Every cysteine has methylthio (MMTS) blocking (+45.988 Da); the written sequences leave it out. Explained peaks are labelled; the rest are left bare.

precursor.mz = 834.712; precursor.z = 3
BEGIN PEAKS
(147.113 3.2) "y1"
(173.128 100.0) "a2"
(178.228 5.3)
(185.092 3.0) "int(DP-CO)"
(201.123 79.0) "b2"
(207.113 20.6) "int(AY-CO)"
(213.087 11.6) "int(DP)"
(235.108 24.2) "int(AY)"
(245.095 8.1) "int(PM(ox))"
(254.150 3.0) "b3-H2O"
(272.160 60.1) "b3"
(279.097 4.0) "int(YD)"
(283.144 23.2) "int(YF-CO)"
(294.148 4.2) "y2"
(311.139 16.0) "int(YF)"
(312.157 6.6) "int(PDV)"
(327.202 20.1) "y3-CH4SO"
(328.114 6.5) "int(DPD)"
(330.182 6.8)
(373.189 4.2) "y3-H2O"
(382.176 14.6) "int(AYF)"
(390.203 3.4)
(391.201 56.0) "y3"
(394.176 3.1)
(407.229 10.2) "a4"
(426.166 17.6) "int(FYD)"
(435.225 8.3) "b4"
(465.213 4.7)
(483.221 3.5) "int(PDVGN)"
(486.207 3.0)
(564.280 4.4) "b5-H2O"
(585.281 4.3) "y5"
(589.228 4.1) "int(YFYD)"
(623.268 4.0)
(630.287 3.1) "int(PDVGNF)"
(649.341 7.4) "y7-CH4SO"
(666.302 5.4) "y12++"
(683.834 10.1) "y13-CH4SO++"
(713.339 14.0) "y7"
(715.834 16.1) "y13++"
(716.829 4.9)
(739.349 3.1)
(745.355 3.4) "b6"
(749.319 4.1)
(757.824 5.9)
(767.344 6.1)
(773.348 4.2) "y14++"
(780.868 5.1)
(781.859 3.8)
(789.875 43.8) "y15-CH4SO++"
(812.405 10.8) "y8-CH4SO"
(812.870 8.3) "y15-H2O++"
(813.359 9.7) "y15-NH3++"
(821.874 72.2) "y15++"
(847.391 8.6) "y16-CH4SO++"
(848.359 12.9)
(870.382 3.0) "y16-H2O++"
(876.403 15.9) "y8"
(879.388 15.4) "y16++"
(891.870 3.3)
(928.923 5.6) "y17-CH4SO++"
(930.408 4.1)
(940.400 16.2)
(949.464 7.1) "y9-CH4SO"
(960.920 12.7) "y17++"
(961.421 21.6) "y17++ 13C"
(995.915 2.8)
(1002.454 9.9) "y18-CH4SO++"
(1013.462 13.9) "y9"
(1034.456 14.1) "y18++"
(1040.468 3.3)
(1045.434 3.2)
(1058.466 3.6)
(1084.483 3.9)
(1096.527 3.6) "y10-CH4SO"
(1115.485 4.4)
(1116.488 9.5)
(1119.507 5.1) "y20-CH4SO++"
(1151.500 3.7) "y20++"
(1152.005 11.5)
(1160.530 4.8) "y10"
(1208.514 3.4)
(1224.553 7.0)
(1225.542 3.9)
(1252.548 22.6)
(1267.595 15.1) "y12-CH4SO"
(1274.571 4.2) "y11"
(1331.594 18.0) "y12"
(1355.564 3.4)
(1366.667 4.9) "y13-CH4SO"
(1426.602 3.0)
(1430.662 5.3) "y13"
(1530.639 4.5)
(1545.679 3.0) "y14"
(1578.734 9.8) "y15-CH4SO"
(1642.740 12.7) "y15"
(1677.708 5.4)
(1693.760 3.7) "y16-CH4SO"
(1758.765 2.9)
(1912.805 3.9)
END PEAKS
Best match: TVAYFYDPDVGNFHYGAGHPM(ox)K
Estimated probability: 0.99
Modifications: oxidation on M21
Matched intensity: 82%
Bonds covered: 18 of 21
From protein: Histone deacetylase 3 (Hdac3, O88895)
Precursor neutral mass: 2501.114 Da
Order not fixed by the main ion series: T1-V2, G16-A17, G18-H19

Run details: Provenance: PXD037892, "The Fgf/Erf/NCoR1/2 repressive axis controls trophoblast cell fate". Sample from Mus musculus. Sample details: strain: TSGFP trophoblast stem cell line; material: trophoblast stem cells; genotype: Tbl1x-3xFlag overexpression; treatment: PD0325901; dose: 3 µM; extract: anti-FLAG co-immunoprecipitation of nuclear extract, on-bead digest; method: Orbitrap Fusion Lumos. Digestion protease: trypsin. For these spectra the fragmentation method was HCD.